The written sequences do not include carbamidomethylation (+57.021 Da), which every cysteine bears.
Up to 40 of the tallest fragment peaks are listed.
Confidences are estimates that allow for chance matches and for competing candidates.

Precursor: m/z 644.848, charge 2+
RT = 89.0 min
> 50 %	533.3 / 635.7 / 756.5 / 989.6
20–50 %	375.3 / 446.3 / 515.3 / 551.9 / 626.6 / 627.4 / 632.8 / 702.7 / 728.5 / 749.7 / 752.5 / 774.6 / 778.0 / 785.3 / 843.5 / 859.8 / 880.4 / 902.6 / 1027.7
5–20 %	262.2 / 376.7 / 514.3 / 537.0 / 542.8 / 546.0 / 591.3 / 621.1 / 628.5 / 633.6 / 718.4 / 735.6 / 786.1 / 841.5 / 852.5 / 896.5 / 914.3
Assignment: DALSQQLSALSR (secure, 99%)
Modifications: none
Chemical formula: C53H93N17O20
Share of listed intensity explained: 54%
Bonds covered: 8 of 11
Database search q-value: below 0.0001
Protein's organism: Staphylococcus aureus
Precursor neutral mass: 1287.681 Da
Order not shown by the fragments: D1-A2, Q6-L7, S11-R12
Annotated peaks: 262.2 = y2, 375.3 = y3, 446.3 = y4, 533.3 = y5, 774.6 = y7, 902.6 = y8, 989.6 = y9, 551.9 = y10 2+, 515.3 = b5, 756.5 = b7, 843.5 = b8, 1027.7 = b10, 896.5 = b9-H2O, 728.5 = a7, 635.7 = precursor-H2O 2+

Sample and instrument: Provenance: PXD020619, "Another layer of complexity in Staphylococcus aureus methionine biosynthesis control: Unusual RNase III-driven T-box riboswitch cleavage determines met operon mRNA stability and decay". Derived from Staphylococcus aureus subsp. aureus str. Newman. Proteins were proteolysed with trypsin. For these spectra the fragmentation method was CID. Fragment masses are of low resolution, good to about 0.5 m/z.